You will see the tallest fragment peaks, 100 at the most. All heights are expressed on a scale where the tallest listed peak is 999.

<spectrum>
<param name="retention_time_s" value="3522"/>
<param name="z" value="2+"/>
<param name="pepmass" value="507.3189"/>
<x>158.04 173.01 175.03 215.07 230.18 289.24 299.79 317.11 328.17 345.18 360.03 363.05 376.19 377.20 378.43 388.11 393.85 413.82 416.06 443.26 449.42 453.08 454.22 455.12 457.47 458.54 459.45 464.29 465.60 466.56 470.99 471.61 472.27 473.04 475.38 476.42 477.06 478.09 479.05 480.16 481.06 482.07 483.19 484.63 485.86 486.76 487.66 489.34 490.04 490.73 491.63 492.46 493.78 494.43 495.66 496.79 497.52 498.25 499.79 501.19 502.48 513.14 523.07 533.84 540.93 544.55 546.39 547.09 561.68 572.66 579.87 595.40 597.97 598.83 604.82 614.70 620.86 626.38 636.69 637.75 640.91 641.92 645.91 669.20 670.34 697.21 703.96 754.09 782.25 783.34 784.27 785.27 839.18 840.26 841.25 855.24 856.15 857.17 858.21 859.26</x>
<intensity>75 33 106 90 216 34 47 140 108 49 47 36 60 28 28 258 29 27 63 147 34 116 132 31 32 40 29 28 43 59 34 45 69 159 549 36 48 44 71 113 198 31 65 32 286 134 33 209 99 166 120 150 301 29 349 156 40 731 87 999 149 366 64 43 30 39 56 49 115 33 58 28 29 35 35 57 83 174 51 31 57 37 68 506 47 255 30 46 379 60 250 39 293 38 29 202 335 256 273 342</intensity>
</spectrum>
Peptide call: [TMT6plex]-SALPALGR (prob. 99%)
Mods: a TMT 6/10/11-plex tag on the N-terminus | Molecular formula: C42[13C]4H81N12[15N]O12 | Theoretical neutral mass: 1012.6232 Da | Intensity explained: 32% | Bond coverage: 7 of 7 | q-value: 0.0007 | From protein: RNA cytidine acetyltransferase (Nat10, Q8K224) | Order taken from the database: none
Peak assignments: y1 (175.03); b1 (317.11); y3 (345.18); a2 (360.03); b2 (388.11); y4 (416.06); b3-H2O (483.19); prec-H2O^2 (498.25); b3 (501.19); y5 (513.14); b5 (669.20); b5 isotope (670.34); y7 (697.21); b6 (782.25); b6 isotope (783.34)

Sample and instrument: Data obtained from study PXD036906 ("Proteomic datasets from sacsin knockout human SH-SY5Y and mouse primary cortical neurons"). Organism of origin: Mus musculus. Enzyme used for proteolysis: trypsin. Fragmentation = CID. MS2 resolution: low (0.5 m/z tolerance).